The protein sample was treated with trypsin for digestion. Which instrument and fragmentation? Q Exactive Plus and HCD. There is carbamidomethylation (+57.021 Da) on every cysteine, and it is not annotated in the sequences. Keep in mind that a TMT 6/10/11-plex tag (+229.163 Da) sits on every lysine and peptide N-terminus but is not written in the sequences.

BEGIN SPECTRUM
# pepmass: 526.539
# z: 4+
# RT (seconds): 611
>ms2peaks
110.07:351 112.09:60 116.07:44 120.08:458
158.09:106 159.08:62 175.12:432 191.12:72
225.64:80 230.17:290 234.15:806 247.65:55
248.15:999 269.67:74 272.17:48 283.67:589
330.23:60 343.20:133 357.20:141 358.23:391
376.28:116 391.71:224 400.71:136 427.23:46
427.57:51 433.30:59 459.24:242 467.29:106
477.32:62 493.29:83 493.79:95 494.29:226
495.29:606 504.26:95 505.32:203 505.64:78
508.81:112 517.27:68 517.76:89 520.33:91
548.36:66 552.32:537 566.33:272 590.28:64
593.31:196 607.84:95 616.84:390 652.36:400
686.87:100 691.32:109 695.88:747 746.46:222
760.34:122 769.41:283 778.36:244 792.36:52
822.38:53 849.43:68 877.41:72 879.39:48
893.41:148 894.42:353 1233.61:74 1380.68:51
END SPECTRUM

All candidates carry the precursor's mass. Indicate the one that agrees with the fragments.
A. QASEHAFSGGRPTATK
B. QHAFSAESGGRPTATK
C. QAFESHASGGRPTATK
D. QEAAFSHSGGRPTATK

B fits best.

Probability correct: 0.99
Fragment assignments: 110.07 is imm(H); 112.09 is imm(R-NH3); 120.08 is imm(F); 159.08 is SA internal; 230.17 is tag ion; 248.15 is b2^2; 283.67 is b3^2; 330.23 is a1; 357.20 is b4^2; 358.23 is b1; 376.28 is y1; 391.71 is b5-H2O^2; 400.71 is b5^2; 427.23 is b6-H2O^2; 467.29 is a2; 477.32 is y2; 495.29 is b2; 508.81 is y8^2; 548.36 is y3; 552.32 is y9^2; 566.33 is b3; 607.84 is y10-H2O^2; 616.84 is y10^2; 652.36 is y11^2; 686.87 is y12-H2O^2; 695.88 is y12^2; 746.46 is y5; 769.41 is y13^2